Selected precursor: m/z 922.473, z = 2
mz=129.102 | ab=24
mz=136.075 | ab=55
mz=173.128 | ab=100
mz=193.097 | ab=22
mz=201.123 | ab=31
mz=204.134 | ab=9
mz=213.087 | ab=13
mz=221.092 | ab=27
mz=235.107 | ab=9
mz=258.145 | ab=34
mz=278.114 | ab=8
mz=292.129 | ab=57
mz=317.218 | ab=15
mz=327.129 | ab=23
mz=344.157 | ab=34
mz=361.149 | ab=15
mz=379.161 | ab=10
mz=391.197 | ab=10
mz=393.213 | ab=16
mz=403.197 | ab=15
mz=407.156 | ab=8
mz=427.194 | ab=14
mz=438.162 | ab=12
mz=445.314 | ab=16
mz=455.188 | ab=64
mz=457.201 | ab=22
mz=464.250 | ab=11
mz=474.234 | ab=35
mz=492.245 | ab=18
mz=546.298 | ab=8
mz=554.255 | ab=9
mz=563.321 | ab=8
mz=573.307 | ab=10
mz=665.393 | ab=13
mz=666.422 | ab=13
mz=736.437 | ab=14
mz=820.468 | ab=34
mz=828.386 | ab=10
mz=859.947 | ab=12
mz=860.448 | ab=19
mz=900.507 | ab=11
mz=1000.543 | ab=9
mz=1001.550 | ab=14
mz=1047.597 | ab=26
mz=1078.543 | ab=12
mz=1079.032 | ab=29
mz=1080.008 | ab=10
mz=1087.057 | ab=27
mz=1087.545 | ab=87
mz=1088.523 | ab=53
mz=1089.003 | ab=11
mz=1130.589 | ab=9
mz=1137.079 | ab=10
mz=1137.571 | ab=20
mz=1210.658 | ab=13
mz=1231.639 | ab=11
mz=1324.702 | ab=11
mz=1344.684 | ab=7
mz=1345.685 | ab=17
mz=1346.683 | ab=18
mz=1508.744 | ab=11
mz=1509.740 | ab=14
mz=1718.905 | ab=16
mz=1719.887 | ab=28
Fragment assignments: {"y7": 820.468, "y10 +GGL": 1047.597, "y11 +Y": 1210.658, "y12 +N": 1324.702, "b3 +GGY": 278.114, "b4 +E": 407.156, "a4": 379.161, "Y immonium": 136.075}
Sequences that fit:
* GGYELNYGGLPGYLSKR (good)
Calculated mass: 1842.9264 Da
Matched intensity: 12%
Protein: Uncharacterized protein (Amuc_1743, B2UMK5)
Protein's organism: Akkermansia muciniphila
Precursor neutral mass: 1842.931 Da
Stretches of unproven order: G1-Y3, G8-L10, P11-R17
Likely co-fragmented peptide: SIGYAVPDNQPLYNTETYAGYKLGK, 3+, precursor 921.46. Ions: b2 201.123, y2 204.134, b3 258.145, y3 317.218, y4 445.314, b5 492.245, y7 736.437, y9 1000.543, y12 1344.684

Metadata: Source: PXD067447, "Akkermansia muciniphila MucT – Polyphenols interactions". Sample: Akkermansia muciniphila ATCC BAA-835. The sample: strain: MucT (ATCC BAA-835); material: cells; medium: basal medium; treatment: vehicle control; time: 21 h. Proteins were proteolysed with trypsin. Fragmentation: HCD; instrument: Orbitrap Exploris 480.